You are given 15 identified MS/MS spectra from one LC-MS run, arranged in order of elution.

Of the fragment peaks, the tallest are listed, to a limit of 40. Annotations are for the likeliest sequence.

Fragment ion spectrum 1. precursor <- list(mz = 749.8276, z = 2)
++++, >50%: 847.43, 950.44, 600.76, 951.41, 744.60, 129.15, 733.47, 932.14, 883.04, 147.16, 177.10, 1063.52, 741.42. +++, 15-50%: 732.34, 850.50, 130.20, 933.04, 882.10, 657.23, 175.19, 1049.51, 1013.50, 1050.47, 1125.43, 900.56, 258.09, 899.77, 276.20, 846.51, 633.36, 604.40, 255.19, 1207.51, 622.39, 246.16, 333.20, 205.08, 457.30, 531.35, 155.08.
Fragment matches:
y1+ +K 147.16
y2+ +E 276.20
y9+ 847.43
y10+ +C 950.44
y11+ +V 1049.51
y13+ +GT 1207.51
y13++ 604.40
b2+ +GF 205.08
y1-H2O+ 129.15
b6-H2O+ 531.35
a2+ 177.10
y10+ isotope 951.41
Peptide matches:
1. GFSGTVCGSGGPSEEK (good)

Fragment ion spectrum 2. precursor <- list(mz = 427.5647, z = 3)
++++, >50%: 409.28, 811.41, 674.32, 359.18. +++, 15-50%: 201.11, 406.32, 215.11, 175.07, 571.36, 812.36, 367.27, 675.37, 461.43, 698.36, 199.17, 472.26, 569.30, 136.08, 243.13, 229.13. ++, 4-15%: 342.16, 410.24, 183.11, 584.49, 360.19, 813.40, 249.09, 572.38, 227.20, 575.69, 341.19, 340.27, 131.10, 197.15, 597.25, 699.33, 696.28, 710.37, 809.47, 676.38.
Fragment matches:
y1+ +R 175.07
y3+ +PS 359.18
y4+ +L 472.26
y5+ +V 571.36
y6+ +C 674.32
y7+ +H 811.41
y7++ 406.32
y10++ +DLQ 584.49
b2+ +LD 229.13
b3+ +L 342.16
b6+ +QHC 710.37
b7+ +V 809.47
y3-H2O+ 341.19
a2+ 201.11
y8-H2O++ or b8++ 461.43
y3+ isotope 360.19
y5+ isotope 572.38
y6+ isotope 675.37
y7+ isotope 812.36
Peptide matches:
1. LDLQHCVLPSR (good)

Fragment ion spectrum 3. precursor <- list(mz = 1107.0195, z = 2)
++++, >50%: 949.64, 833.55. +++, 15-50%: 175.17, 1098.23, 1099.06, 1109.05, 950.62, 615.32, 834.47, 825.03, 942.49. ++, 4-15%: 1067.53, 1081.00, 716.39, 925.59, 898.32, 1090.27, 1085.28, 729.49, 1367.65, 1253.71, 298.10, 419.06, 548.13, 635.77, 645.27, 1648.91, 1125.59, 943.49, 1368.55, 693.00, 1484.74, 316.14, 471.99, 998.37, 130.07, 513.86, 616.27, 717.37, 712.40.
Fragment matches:
y1+ +R 175.17
y5+ 615.32
y6+ +N 729.49
y8+ +GR 942.49
y11++ +QAE 635.77
y12++ +N 693.00
y15++ +PAL 833.55
y16++ +E 898.32
y17++ +C 949.64
b3+ +[+42.0106]-ASD 316.14
b4+ +C 419.06
b5+ +E 548.13
b6+ +P 645.27
b7+ +A 716.39
b14+ 1484.74
y6-NH3+ 712.40
y10-NH3+ 1125.59
y11-NH3+ 1253.71
y12-NH3+ 1367.65
y15-NH3+ 1648.91
b3-H2O+ 298.10
parent-H2O++ 1098.23
y5+ isotope 616.27
b7+ isotope 717.37
y12-NH3+ isotope 1368.55
Peptide matches:
1. [+42.0106]-ASDCEPALNQAEGRNPTLER (good)

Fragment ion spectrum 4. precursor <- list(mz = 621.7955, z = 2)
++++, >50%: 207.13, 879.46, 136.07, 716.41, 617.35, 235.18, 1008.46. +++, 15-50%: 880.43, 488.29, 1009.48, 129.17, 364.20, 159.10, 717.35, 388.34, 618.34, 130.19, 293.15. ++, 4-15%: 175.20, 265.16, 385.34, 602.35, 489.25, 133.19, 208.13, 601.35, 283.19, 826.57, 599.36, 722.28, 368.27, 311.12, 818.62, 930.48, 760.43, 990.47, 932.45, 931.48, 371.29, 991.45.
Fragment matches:
y1+ +R 175.20
y3+ +PI 385.34
y4+ +C 488.29
y5+ +E 617.35
y6+ +V 716.41
y7+ +Y 879.46
y8+ +E 1008.46
b2+ +AY 235.18
b3+ +E 364.20
y3-NH3+ 368.27
y5-H2O+ 599.36
y8-H2O+ 990.47
a2+ 207.13
imm. Y 136.07
y4+ isotope 489.25
y5+ isotope 618.34
y6+ isotope 717.35
y7+ isotope 880.43
y8+ isotope 1009.48
Peptide matches:
1. AYEYVECPIR (good)

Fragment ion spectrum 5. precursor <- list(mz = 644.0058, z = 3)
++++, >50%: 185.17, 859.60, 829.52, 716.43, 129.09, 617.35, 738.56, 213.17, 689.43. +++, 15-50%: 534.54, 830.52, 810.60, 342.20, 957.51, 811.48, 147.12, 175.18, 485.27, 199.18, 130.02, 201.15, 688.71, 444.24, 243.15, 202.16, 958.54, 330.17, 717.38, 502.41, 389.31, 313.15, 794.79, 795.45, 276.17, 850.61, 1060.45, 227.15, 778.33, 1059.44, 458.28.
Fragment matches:
y1+ +R 175.18
y4+ +PGD 444.24
y13++ 688.71
y14++ +V 738.56
y15++ +L 794.79
y16++ +E 859.60
b2+ +VL 213.17
b3+ +E 342.20
y3-NH3+ 330.17
y16-H2O++ 850.61
a2+ 185.17
Peptide matches:
1. VLELVSITANKNTCPGDR (good)

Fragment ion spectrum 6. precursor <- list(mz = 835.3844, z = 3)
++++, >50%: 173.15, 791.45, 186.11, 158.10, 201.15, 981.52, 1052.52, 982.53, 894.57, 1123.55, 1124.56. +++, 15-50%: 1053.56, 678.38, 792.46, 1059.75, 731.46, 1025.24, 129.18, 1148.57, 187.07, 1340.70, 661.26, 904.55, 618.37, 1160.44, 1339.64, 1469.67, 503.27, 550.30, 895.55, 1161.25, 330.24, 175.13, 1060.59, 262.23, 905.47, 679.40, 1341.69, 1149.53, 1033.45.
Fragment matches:
y5+ 550.30
y6+ +Q 678.38
y7+ +L 791.45
y8+ +I 904.55
y10+ +DE 1148.57
y12++ +TA 661.26
y19++ 1059.75
y21++ +SN 1160.44
b2+ +NA 186.11
y1-H2O+ 129.18
b13-NH3+ 1339.64
a2+ 158.10
y6+ isotope 679.40
y7+ isotope 792.46
y10+ isotope 1149.53
Peptide matches:
1. NASNPLAHYDTTADEILQQCDGK (good)

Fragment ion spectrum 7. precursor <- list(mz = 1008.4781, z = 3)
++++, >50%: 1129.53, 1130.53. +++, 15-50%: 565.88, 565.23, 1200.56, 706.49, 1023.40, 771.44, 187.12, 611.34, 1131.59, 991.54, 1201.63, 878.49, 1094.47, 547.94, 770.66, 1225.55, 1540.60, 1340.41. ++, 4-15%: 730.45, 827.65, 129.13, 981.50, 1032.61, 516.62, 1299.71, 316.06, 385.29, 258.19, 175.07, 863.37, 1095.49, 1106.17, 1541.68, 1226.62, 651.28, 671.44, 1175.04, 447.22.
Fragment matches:
y8+ 878.49
y10+ +PG 1032.61
y11+ +P 1129.53
y11++ 565.23
y12+ +A 1200.56
y13+ +V 1299.71
b3+ +[+42.0106]-VSR 385.29
b5+ +PE 611.34
b9+ 1023.40
b10+ +A 1094.47
b10++ 547.94
b11+ +M 1225.55
b12+ +D 1340.41
b13++ +A 706.49
b14+ +E 1540.60
b14++ 770.66
b15++ +L 827.65
y1-H2O+ 129.13
b10+ isotope 1095.49
y11+ isotope 1130.53
y12+ isotope 1201.63
b11+ isotope 1226.62
b14+ isotope 1541.68
Peptide matches:
1. [+42.0106]-VSRPEPEGEAMDAELAVAPPGCSHLGSFK (good)

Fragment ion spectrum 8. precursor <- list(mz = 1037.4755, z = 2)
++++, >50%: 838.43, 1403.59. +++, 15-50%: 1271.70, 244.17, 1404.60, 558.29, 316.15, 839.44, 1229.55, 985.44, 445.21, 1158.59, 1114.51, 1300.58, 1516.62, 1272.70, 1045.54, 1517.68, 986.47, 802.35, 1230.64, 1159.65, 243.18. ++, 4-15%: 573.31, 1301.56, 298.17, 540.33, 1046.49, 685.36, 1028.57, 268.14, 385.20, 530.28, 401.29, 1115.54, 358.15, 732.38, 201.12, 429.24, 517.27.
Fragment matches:
y8+ 838.43
y9+ +F 985.44
y10+ +E 1114.51
y11+ +D 1229.55
y12+ +A 1300.58
y13+ +C 1403.59
y14+ +I 1516.62
b2+ +IS 201.12
b3+ +D 316.15
b4+ +L 429.24
b5+ +E 558.29
b3-H2O+ 298.17
b5-H2O+ 540.33
a4+ 401.29
a5+ 530.28
parent-H2O++ 1028.57
y8+ isotope 839.44
y9+ isotope 986.47
y10+ isotope 1115.54
y11+ isotope 1230.64
y12+ isotope 1301.56
y13+ isotope 1404.60
y14+ isotope 1517.68
Peptide matches:
1. ISDLEICADEFPGSSATYR (good)

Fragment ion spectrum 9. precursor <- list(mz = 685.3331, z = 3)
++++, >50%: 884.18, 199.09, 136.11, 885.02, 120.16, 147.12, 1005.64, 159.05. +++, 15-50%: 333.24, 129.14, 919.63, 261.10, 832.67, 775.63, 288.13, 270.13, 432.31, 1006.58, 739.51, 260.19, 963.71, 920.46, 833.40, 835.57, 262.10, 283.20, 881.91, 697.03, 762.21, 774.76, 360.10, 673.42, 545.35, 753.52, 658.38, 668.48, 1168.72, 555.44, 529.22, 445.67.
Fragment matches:
y1+ +K 147.12
y2+ +W 333.24
y3+ +V 432.31
y4+ +L 545.35
y5+ +L 658.38
y8+ +PLH 1005.64
y9+ +Y 1168.72
y12++ +GDH 739.51
y13++ +A 774.76
y14++ +D 832.67
y14+++ 555.44
y15++ +C 884.18
y16++ +A 919.63
b3+ +[+42.0106]-SSA 288.13
y1-H2O+ 129.14
b2-H2O+ 199.09
b3-H2O+ 270.13
a3+ 260.19
imm. Y 136.11
imm. W 159.05
y8+ isotope 1006.58
Peptide matches:
1. [+42.0106]-SSACDAGDHYPLHLLVWK (good)

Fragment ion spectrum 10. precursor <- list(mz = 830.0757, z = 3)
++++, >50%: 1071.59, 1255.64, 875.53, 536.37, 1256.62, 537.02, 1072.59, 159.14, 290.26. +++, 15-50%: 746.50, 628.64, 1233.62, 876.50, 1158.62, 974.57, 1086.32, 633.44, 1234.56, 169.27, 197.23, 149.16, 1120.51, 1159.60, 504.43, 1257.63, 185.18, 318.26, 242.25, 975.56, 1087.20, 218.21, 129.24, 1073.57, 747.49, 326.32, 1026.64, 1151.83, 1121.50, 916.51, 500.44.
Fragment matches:
y4+ 504.43
y5+ +E 633.44
y6+ +L 746.50
y7+ +E 875.53
y8+ +V 974.57
y9+ +P 1071.59
y9++ 536.37
y10+ +S 1158.62
y11+ +P 1255.64
y11++ 628.64
y19++ 1086.32
y20++ +M 1151.83
b2+ +WM 318.26
b9+ 1120.51
b10+ +L 1233.62
a2+ 290.26
imm. W 159.14
y6+ isotope 747.49
y7+ isotope 876.50
y8+ isotope 975.56
y9+ isotope 1072.59
b9+ isotope 1121.50
y10+ isotope 1159.60
b10+ isotope 1234.56
y11+ isotope 1256.62
Peptide matches:
1. WMEACLKEELPSPVELEESLR (good)

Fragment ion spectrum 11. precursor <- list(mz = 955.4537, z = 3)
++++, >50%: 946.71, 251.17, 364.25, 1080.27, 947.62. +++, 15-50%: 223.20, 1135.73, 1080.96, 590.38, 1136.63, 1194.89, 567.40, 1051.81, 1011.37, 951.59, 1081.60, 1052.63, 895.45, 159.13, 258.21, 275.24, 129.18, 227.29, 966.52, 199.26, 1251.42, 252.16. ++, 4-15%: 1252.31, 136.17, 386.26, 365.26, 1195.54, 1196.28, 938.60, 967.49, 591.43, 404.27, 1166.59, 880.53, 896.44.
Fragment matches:
y2+ +QK 275.24
y3+ +E 404.27
y4+ +W 590.38
y8+ 1135.73
y15++ 946.71
y17++ +PL 1051.81
y18++ +G 1080.27
y20++ +TQ 1194.89
y21++ +L 1251.42
b2+ +SY 251.17
b3+ +I 364.25
y1-H2O+ 129.18
y2-NH3+ 258.21
y3-H2O+ 386.26
b11-H2O+ 1166.59
a2+ 223.20
imm. Y 136.17
imm. W 159.13
b3+ isotope 365.26
y4+ isotope 591.43
y8+ isotope 1136.63
Peptide matches:
1. SYILTQGPLPNTCGHFWEMVWEQK (good)

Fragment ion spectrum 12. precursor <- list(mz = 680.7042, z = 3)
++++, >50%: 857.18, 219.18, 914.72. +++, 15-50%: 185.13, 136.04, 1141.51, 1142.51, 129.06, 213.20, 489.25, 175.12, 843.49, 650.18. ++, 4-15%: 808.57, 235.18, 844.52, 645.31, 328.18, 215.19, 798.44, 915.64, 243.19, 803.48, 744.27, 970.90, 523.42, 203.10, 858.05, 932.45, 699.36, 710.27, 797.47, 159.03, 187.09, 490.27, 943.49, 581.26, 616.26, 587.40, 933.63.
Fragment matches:
y1+ +R 175.12
y8+ 943.49
y11++ +ILE 650.18
y12++ +V 699.36
y14++ +SM 808.57
y15++ +P 857.18
y16++ +D 914.72
y17++ +L 970.90
b2+ +VL 213.20
b3+ +D 328.18
y4-H2O+ 523.42
a2+ 185.13
Peptide matches:
1. VLDPSMVILEVACEPIRR (good)

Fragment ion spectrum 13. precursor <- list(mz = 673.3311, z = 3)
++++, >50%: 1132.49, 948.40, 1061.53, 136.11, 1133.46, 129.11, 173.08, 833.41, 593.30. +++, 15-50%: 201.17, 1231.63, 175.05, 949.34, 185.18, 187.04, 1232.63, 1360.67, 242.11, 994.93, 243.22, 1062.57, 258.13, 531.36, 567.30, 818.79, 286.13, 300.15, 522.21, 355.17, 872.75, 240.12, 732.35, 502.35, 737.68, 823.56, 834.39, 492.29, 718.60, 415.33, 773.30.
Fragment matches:
y4+ 567.30
y6+ +CY 833.41
y7+ +D 948.40
y8+ +I 1061.53
y8++ 531.36
y9+ +A 1132.49
y10+ +V 1231.63
y11+ +E 1360.67
y12++ +L 737.68
y12+++ 492.29
y13++ +A 773.30
y14++ +T 823.56
b2+ +GD 173.08
b3+ +L 286.13
b12++ 593.30
y1-H2O+ 129.11
b4-H2O+ 355.17
a3+ 258.13
imm. Y 136.11
y6+ isotope 834.39
y7+ isotope 949.34
y8+ isotope 1062.57
y9+ isotope 1133.46
y10+ isotope 1232.63
Peptide matches:
1. GDLSTALEVAIDCYEKYK (good)

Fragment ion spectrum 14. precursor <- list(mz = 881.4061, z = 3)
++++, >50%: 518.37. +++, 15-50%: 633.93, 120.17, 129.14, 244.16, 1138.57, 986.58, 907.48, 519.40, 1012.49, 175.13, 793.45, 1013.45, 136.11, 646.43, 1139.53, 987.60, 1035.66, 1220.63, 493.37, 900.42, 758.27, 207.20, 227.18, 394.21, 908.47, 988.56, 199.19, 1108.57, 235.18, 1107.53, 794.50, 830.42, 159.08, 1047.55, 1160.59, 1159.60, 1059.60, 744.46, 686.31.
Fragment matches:
y1+ +R 175.13
y4+ +PVF 518.37
y5+ +Q 646.43
y6+ +F 793.45
y7+ +N 907.48
y8+ +Q 1035.66
y9+ +C 1138.57
b2+ +SF 235.18
b8+ 1012.49
b9+ +F 1159.60
y10-NH3+ 1220.63
a2+ 207.20
imm. F 120.17
imm. Y 136.11
y4+ isotope 519.40
y6+ isotope 794.50
y7+ isotope 908.47
y9+ isotope 1139.53
Peptide matches:
1. SFEEKYEVFMDVCQNFQPVFR (good)

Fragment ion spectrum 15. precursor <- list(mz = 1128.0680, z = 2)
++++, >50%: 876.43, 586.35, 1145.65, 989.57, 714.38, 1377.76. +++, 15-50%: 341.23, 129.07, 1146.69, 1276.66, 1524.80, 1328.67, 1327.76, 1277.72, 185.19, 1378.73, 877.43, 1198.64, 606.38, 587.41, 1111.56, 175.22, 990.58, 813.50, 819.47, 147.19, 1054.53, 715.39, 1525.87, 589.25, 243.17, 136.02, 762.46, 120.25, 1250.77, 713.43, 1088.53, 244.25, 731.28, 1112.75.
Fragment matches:
y1+ +K 147.19
y5+ 606.38
y7+ +GV 762.46
y8+ +G 819.47
y9+ +G 876.43
y10+ +I 989.57
y11+ +V 1088.53
y12+ +G 1145.65
y13+ +M 1276.66
y14+ +T 1377.76
y15+ +F 1524.80
b8+ 731.28
y1-H2O+ 129.07
y2-NH3+ 243.17
y5-NH3+ 589.25
b8-H2O+ 713.43
a2+ 185.19
imm. F 120.25
y9+ isotope 877.43
y10+ isotope 990.58
y12+ isotope 1146.69
y13+ isotope 1277.72
y14+ isotope 1378.73
y15+ isotope 1525.87
Peptide matches:
1. IVDDCGGAFTMGVIGGGVFQAIK (good)

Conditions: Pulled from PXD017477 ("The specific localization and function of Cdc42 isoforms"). Sample from Homo sapiens. The study asks whether the two splice isoforms of CDC42, the ubiquitous (CDC42u) and the brain isoform (CDC42b), bind different partners. GFP-tagged constitutively active forms of each isoform, and a GFP-only control, were expressed in HEK cells and pulled down with GFP-Trap beads. Co-precipitated proteins were identified by LC-MS/MS with 4 replicates per condition. Conditions of this sample: strain: HEK; material: cell lysate; extract: GFP-Trap immunoprecipitation, on-bead trypsin/LysC digest; time: 2 days after transfection. Proteolysis: trypsin. The instrument was Orbitrap Fusion, and the fragmentation method was HCD. Fragments were measured at unit resolution, so match them within 0.5 m/z.